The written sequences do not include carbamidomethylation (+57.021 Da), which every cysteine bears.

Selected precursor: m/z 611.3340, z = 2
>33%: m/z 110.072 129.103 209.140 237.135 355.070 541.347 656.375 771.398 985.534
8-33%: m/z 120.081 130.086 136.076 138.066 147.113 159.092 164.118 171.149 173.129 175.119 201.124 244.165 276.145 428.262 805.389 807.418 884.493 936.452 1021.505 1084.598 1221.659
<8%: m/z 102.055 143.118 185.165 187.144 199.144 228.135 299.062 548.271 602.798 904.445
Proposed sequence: HVTIN(deam)DLPVGR (confident)
Calculated monoisotopic mass: 1220.6513 Da | Precursor mass error: +1.7 ppm | Explained intensity: 64% | From protein: thioredoxin-dependent peroxiredoxin (Tb08.26N11.460, D6XKT6) | Location: 170-180
Annotation: 985.534 is y9, 209.140 is a2, 110.072 is H immonium, 237.135 is b2, 541.347 is y5, 656.375 is y6, 771.398 is y7, 1221.659 is p, 1084.598 is y10, 175.119 is y1, 884.493 is y8, 201.124 is internal-VT, 173.129 is internal-VT-CO, 428.262 is y4

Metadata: Species of origin: Trypanosoma brucei. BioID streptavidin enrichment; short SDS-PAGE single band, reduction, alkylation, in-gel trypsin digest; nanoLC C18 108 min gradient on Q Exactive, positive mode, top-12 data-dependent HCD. Conditions of this sample: material: cells; time: bloodstream form. Digest: trypsin. Acquisition instrument: Q Exactive. These are deconvoluted peaks, so an ion of higher charge, the precursor included, can appear at its 1+ m/z.